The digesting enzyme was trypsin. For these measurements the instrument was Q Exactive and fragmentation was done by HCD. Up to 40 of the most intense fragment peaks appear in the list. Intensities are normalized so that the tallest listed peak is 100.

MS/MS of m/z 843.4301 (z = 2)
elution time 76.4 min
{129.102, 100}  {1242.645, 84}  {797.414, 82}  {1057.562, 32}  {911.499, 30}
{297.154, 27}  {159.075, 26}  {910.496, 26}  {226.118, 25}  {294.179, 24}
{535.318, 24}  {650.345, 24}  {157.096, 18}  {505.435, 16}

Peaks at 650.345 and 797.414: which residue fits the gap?
The distance between the peaks is 147.069, which fits the residue mass of phenylalanine (F), 147.068.

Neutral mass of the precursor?
Mass (neutral) 1684.846 Da, computed as (m/z − 1.00728) × 2.

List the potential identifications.
GVSAEGQFIFDQIFK [99%]

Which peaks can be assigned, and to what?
{"129.102": "a2+", "1242.645": "y10+", "797.414": "y6+", "1057.562": "y8+", "911.499": "y7+ M+1", "297.154": "b4-H2O+", "159.075": "SA internal", "910.496": "y7+", "226.118": "b3-H2O+", "294.179": "y2+", "535.318": "y4+", "650.345": "y5+", "157.096": "b2+"}

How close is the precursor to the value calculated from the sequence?
The computed m/z is 843.4303; the error is therefore -0.3 ppm.

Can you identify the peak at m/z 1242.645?
m/z 1242.645, ion y10+, the last 10 residues (GQFIFDQIFK), charge 1+.

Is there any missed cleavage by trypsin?
No site was missed.